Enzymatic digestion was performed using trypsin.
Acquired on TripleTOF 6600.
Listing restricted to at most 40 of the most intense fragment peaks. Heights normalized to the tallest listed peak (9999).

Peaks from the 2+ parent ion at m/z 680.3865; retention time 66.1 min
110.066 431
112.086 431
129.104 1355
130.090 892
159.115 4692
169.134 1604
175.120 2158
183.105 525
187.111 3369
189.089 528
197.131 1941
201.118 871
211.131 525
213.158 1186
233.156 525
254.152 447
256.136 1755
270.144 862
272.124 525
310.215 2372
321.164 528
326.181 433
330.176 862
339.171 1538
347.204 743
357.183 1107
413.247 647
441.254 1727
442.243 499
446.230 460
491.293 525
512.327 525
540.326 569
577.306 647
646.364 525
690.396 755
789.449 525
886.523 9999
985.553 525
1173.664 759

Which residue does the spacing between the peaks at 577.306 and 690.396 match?
Peak-to-peak difference 113.090; matches leucine or isoleucine (L/I), residue mass 113.084.

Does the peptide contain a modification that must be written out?
No reportable modification.

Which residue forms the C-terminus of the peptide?
R (arginine).

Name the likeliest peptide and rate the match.
1. SVSTVPVIMVTAR, probability 0.99

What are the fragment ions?
175.120 is y1 | 347.204 is y3 | 577.306 is y5 | 690.396 is y6 | 886.523 is y8 | 1173.664 is y11 | 187.111 is b2 | 330.176 is y3-NH3 | 357.183 is b4-H2O | 159.115 is a2 | 310.215 is internal-PVI | 441.254 is internal-PVIM | 540.326 is internal-PVIMV | 112.086 is Imm-R-NH3

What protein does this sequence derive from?
Sensory transduction protein RegX3 (Cgl0404, Q8NTA3), residues 69 to 81.

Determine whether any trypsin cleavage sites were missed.
No missed cleavages.